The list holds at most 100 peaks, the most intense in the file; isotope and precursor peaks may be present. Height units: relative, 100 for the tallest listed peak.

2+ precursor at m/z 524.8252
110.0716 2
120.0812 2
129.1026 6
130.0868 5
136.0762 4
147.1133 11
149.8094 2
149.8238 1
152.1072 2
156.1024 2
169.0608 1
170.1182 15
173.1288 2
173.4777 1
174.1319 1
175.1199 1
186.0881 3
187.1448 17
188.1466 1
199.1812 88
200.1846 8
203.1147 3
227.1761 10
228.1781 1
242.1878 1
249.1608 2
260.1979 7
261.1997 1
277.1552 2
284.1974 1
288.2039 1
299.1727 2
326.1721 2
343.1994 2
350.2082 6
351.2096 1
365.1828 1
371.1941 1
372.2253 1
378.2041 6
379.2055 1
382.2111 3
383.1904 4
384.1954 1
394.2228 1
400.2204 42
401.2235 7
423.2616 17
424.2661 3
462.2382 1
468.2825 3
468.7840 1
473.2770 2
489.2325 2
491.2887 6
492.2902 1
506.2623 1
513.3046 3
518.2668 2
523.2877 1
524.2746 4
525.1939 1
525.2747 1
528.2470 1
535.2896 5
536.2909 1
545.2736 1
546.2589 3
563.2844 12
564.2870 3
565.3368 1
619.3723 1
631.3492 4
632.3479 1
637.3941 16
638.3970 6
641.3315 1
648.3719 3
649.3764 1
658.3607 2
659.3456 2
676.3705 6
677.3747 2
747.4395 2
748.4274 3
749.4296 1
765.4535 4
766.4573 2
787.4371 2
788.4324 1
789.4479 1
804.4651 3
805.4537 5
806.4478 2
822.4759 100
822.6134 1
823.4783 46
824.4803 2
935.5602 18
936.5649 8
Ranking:
1. LIGQK(+86.04)YLK, probability 0.90
Mods: hydroxyisobutyrylation on K5
Explained intensity: 79%
Bond coverage: 7 of 7
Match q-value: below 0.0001
Observed mass: 1047.636 Da
Peak identities: 147.1133 -> y1; 260.1979 -> y2; 423.2616 -> y3; 637.3941 -> y4; 765.4535 -> y5; 822.4759 -> y6; 935.5602 -> y7; 468.2825 -> y7++; 227.1761 -> b2; 284.1974 -> b3; 789.4479 -> b6; 129.1026 -> y1-H2O; 130.0868 -> y1-NH3; 242.1878 -> y2-H2O; 748.4274 -> y5-NH3; 805.4537 -> y6-NH3; 199.1812 -> a2; 186.0881 -> internal GQ; 249.1608 -> internal YL-CO; 277.1552 -> internal YL; 299.1727 -> internal IGQ; 343.1994 -> internal QK(+86.04); 350.2082 -> internal K(+86.04)Y-CO; 378.2041 -> internal K(+86.04)Y; 400.2204 -> internal GQK(+86.04); 491.2887 -> internal K(+86.04)YL; 506.2623 -> internal QK(+86.04)Y; 513.3046 -> internal IGQK(+86.04); 563.2844 -> internal GQK(+86.04)Y; 136.0762 -> imm Y; 200.1846 -> a2 M+1; 228.1781 -> b2 M+1; 261.1997 -> y2 M+1; 351.2096 -> internal K(+86.04)Y-CO M+1; 379.2055 -> internal K(+86.04)Y M+1; 401.2235 -> internal GQK(+86.04) M+1; 424.2661 -> y3 M+1; 468.7840 -> y7++ M+1; 492.2902 -> internal K(+86.04)YL M+1; 564.2870 -> internal GQK(+86.04)Y M+1; 638.3970 -> y4 M+1; 749.4296 -> y5-NH3 M+1; 766.4573 -> y5 M+1; 823.4783 -> y6 M+1; 824.4803 -> y6 M+2; 936.5649 -> y7 M+1

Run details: The sample was obtained from Mus musculus. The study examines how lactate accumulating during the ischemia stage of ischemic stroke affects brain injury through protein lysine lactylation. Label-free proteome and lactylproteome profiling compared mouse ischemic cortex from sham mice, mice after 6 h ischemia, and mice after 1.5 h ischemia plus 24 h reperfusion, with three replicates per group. Digested with trypsin. Tandem mass spectra were obtained on Q Exactive Plus by means of HCD fragmentation.